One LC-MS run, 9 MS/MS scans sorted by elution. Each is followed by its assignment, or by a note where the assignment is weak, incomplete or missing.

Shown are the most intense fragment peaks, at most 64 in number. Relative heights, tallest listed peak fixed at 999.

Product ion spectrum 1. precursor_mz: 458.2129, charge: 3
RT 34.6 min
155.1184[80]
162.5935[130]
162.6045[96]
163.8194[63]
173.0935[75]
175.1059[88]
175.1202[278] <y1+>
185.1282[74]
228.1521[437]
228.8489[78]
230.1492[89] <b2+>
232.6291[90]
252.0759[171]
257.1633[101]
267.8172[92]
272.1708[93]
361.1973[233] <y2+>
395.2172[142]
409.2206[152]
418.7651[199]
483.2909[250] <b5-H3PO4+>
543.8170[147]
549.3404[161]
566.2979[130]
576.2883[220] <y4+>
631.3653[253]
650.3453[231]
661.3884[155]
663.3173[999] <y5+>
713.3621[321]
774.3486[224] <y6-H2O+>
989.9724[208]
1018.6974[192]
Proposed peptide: KTAS[Phospho]LESSQWR (highly likely)
Molecular formula: C55H90N17O22P
From protein: Junction-mediating and -regulatory protein (jmy, A0A6P6NSE3)
Location: 704-714
Precursor neutral mass: 1371.617 Da

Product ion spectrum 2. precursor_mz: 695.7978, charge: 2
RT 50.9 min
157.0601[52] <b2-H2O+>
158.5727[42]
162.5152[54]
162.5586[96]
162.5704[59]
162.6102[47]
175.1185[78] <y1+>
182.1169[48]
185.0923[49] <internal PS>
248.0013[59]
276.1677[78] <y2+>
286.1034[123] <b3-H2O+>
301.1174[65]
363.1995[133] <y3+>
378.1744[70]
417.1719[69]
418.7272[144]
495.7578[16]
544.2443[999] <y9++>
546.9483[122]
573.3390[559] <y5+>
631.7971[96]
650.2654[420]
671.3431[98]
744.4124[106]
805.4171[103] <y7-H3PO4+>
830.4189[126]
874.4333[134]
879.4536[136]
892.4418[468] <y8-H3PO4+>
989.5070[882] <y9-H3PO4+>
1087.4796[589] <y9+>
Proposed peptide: SSEPSYS[Phospho]PISTR (highly likely)
Molecular formula: C55H88N15O25P
From protein: Chondroitin sulfate proteoglycan 5b isoform X1 (cspg5b, A0A6P6RIY3)
Location: 520-531
Precursor neutral mass: 1389.581 Da

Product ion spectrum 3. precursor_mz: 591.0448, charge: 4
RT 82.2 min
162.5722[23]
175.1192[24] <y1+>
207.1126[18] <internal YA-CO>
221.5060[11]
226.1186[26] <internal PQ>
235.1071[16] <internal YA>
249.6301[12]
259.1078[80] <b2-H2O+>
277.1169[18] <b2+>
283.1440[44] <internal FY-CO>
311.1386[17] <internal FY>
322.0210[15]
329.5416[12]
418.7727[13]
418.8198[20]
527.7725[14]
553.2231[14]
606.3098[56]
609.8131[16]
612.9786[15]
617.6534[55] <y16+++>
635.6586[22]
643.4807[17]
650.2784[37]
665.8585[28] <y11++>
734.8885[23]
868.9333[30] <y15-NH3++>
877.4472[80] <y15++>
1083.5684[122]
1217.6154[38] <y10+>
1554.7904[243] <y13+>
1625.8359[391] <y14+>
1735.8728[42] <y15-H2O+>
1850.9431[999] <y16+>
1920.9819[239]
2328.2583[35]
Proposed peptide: [Acetyl]-SFYAPQASHISFTRSMPVHR (highly likely)
Molecular formula: C106H157N31O29S
From protein: Keratin, type I cytoskeletal 18 (LOC113050357, A0A6P6K9X8)
Location: 2-21
Precursor neutral mass: 2360.150 Da

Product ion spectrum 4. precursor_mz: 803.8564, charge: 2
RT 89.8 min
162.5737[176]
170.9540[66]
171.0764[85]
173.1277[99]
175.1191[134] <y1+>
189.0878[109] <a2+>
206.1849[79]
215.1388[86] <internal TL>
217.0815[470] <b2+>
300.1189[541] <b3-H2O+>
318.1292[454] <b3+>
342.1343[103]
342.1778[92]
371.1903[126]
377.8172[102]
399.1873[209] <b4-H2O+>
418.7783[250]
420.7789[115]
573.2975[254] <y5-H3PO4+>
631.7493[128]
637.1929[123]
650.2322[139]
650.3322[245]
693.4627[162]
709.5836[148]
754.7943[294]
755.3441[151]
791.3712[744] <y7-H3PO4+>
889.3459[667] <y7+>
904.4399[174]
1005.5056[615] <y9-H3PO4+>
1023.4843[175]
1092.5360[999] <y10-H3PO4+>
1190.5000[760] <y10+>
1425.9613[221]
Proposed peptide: SETVSTLSMS[Phospho]SLER (about even) or SETVSTLSMSS[Phospho]LER (about even)
The peaks do not settle the modification site.
Precursor neutral mass: 1605.698 Da

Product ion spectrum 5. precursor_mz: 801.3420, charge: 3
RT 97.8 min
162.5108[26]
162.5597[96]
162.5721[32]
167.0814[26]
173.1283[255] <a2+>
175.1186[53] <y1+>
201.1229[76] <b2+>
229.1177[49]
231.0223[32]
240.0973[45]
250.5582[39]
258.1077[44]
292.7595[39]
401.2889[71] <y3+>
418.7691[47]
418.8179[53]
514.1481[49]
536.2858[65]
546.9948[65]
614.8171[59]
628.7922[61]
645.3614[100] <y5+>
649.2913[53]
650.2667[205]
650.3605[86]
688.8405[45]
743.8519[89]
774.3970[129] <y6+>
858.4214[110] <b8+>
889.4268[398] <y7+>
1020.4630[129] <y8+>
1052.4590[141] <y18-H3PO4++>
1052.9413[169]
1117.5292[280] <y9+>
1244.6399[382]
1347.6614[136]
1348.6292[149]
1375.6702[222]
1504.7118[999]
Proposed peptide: TVGDKEVEMES[Phospho]PMDEEDLIR (highly likely)
Molecular formula: C95H157N24O42PS2
Precursor neutral mass: 2401.004 Da

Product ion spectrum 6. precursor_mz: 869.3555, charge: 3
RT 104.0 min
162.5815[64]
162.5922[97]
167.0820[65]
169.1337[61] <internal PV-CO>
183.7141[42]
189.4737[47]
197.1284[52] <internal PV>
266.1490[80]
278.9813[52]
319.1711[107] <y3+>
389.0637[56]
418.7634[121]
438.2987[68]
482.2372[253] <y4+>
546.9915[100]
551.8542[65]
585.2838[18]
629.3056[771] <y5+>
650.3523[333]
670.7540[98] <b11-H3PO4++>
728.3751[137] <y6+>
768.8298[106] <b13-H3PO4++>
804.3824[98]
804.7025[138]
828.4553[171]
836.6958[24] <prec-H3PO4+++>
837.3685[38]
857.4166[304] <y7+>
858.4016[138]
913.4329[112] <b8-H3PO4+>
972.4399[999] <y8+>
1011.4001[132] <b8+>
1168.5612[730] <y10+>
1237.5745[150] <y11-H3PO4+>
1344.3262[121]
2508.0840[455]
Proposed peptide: RKS[Phospho]IDDSEMES[Phospho]PVDEVFYSGR (about even) or RKSIDDS[Phospho]EMES[Phospho]PVDEVFYSGR (less likely)
The peaks do not settle the modification site.
Precursor neutral mass: 2605.045 Da

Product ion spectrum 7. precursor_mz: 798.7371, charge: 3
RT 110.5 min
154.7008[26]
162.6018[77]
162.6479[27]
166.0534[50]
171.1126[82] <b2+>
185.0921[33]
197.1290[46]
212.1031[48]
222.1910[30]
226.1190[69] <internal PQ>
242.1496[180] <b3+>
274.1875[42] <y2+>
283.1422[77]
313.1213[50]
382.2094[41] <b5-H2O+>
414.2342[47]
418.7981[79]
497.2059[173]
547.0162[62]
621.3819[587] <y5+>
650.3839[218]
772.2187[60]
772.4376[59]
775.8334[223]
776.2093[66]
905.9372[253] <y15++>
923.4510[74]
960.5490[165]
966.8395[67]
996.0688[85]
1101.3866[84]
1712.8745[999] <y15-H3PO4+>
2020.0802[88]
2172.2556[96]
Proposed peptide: AVAASALPQC[Carbamidomethyl]QLGS[Phospho]PEIPHLVR (highly likely)
Molecular formula: C101H169N30O33PS
From protein: Protein TANC2 isoform X1 (tanc2b, A0A6P6L3C3)
Location: 1876-1897
Precursor neutral mass: 2393.189 Da

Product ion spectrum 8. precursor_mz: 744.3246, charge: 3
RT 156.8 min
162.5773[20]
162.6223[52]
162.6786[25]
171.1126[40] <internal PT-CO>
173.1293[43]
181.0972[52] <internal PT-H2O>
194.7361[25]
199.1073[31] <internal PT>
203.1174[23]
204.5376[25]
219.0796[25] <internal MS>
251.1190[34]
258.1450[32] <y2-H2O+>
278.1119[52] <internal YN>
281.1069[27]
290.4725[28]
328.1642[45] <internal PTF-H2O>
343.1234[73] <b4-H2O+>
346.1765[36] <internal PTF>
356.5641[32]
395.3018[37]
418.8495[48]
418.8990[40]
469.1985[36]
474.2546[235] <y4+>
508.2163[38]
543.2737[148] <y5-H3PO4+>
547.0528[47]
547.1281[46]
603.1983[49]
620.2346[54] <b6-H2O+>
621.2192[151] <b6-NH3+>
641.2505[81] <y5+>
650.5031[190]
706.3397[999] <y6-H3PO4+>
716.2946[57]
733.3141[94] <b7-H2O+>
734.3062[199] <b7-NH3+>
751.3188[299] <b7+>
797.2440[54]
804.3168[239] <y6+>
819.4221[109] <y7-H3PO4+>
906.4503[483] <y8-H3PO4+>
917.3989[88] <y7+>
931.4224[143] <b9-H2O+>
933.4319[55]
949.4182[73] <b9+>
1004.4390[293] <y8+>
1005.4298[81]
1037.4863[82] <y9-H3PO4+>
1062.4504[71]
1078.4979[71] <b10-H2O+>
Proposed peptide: SGSEYNLPTFMSLYS[Phospho]PTEK (highly likely)
Molecular formula: C96H144N21O36PS
Precursor neutral mass: 2229.952 Da

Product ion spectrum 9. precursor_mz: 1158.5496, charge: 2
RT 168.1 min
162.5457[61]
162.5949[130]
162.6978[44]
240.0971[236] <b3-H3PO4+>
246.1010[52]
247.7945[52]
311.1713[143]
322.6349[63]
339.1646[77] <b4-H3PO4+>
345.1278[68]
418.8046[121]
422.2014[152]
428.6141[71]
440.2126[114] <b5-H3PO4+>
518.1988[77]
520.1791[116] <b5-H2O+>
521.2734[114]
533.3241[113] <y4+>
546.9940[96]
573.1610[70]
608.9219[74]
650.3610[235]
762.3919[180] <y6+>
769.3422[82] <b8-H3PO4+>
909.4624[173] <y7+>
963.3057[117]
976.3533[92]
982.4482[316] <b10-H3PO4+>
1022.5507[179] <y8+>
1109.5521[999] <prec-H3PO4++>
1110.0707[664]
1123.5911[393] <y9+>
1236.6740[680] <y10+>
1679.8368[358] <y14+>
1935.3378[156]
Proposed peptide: [Acetyl]-AS[Phospho]GVTVDDNVLTIFNDMKVR (almost certain)
Molecular formula: C96H159N26O36PS
From protein: Cofilin-1 (cfl1, A0A6P6L9Z3)
Location: 2-21
Precursor neutral mass: 2315.085 Da

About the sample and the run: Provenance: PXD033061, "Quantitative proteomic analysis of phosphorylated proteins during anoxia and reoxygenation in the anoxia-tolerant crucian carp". The sample is from Carassius carassius. Conditions of this sample: material: brain; extract: phosphopeptides (TiO2 enrichment). The proteins underwent trypsin digestion. The peptides were measured on Q Exactive.